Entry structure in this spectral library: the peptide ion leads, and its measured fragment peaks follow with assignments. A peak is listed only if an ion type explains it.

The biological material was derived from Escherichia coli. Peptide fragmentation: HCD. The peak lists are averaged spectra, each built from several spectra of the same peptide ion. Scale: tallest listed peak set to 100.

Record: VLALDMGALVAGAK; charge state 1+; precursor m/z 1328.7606
129.103(16) = y1-H2O
147.114(17) = y1
275.171(33) = y3
346.209(100) = y4
375.134(17) = internal DMGA
413.242(18) = internal LALD
445.276(87) = y5
558.357(79) = y6
629.396(30) = y7
643.342(18) = b6
682.358(25) = b7-H2O
686.422(32) = y8
700.365(26) = b7
817.459(61) = y9
884.487(95) = b9
983.551(22) = b10
1116.591(31) = y12
Conf.: 99%

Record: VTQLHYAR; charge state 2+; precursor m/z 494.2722
101.071(34) = immonium Q
110.072(100) = immonium H
136.076(78) = immonium Y
158.093(12) = y1-NH3
173.129(38) = a2
175.119(62) = y1
183.113(20) = b2-H2O
201.124(20) = b2
212.103(10) = internal TQ-H2O
230.114(27) = internal TQ
246.156(17) = y2
251.151(9) = internal LH
273.135(8) = internal HY-CO
273.643(20) = y4++
301.130(22) = internal HY
311.172(22) = b3-H2O
329.182(9) = b3
330.185(13) = y5++
385.702(26) = y6-NH3++
394.214(7) = y6++
409.219(39) = y3
435.733(8) = y7-H2O++
444.738(38) = y7++
546.279(78) = y4
659.362(62) = y5
787.422(42) = y6
888.469(22) = y7
Conf.: 99%

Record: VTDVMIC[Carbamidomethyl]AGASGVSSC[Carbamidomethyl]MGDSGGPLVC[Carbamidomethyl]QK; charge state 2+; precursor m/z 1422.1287
129.103(6) = y1-H2O
133.043(7) = immonium C(cam)
147.113(5) = y1
187.108(9) = internal VS
201.124(7) = b2
231.117(12) = internal VM
232.076(6) = internal C[Carbamidomethyl]A
245.133(8) = internal MI
257.161(8) = y2-H2O
258.145(11) = y2-NH3
275.172(11) = y2
298.140(15) = b3-H2O
316.151(56) = b3
344.199(11) = internal VMI
346.144(12) = internal DVM
360.134(8) = internal C[Carbamidomethyl]AGA
387.225(22) = a4
405.164(9) = internal MIC[Carbamidomethyl]
415.220(35) = b4
417.191(8) = y3-H2O
418.177(11) = y3-NH3
435.203(100) = y3
447.192(33) = internal TDVM
518.265(8) = a5
534.273(31) = y4
546.260(35) = b5
641.330(7) = b6-H2O
659.345(15) = b6
660.341(5) = b6 iso1
744.410(32) = y6
801.434(18) = y7
819.369(5) = b7
858.453(30) = y8
945.487(56) = y9
1060.509(18) = y10
1117.533(23) = y11
1248.574(10) = y12
1408.600(8) = y13
1495.634(9) = y14
1496.634(9) = y14 iso1
1582.670(22) = y15
1738.765(12) = y17
1825.798(11) = y18
1953.847(9) = y20
Conf.: 99%

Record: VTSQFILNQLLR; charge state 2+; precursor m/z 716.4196
101.071(15) = immonium Q
120.081(51) = immonium F
173.129(32) = a2
175.119(34) = y1
183.113(13) = b2-H2O
198.087(5) = internal SQ-H2O
201.123(49) = b2
216.098(35) = internal SQ
233.165(7) = internal FI-CO
261.161(6) = internal FI
270.145(11) = b3-H2O
288.203(15) = y2
299.135(5) = internal TSQ-H2O
317.145(8) = internal TSQ
345.155(5) = internal SQF-H2O
363.166(18) = internal SQF
398.204(7) = b4-H2O
401.287(11) = y3
464.215(10) = internal TSQF
529.347(11) = y4
563.284(7) = b5
643.389(52) = y5
756.473(100) = y6
869.557(83) = y7
1016.625(80) = y8
1144.684(12) = y9
1231.717(31) = y10
Conf.: 99%

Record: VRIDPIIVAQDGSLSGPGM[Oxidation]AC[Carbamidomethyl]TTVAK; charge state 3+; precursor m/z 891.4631
101.071(7) = immonium Q
120.081(6) = b2-NH3++
129.102(19) = y1-H2O
130.086(11) = y1-NH3
147.113(23) = y1
171.113(7) = internal VA
200.103(13) = internal AQ
200.139(7) = y2-H2O
211.144(11) = internal PI
218.150(44) = y2
299.172(9) = internal VAQ
301.115(9) = internal QDG
315.130(18) = internal AQD
317.219(12) = y3
404.259(20) = b7++
414.198(11) = internal VAQD
418.267(12) = y4
453.792(28) = b8++
484.288(55) = b4
489.311(14) = b9++
494.251(10) = y10-CH4SO++
519.314(11) = y5
526.250(55) = y10++
554.760(39) = y11++
598.276(21) = y12++
654.818(8) = y13++
673.875(14) = b13-H2O++
679.345(18) = y6
694.425(46) = b6
750.382(29) = y7
779.515(13) = a7
807.509(100) = b7
878.587(13) = a8
897.416(9) = y8
906.577(81) = b8
954.441(12) = y9
977.616(40) = b9
987.494(24) = y10-CH4SO
1044.514(23) = y11-CH4SO
1051.490(56) = y10
1105.675(18) = b10
1108.512(62) = y11
1131.548(26) = y12-CH4SO
1195.544(67) = y12
1220.696(18) = b11
1277.719(8) = b12
1308.626(10) = y13
1346.743(20) = b13-H2O
1364.753(18) = b13
1477.832(13) = b14
1564.868(11) = b15
1621.883(12) = b16
Conf.: 99%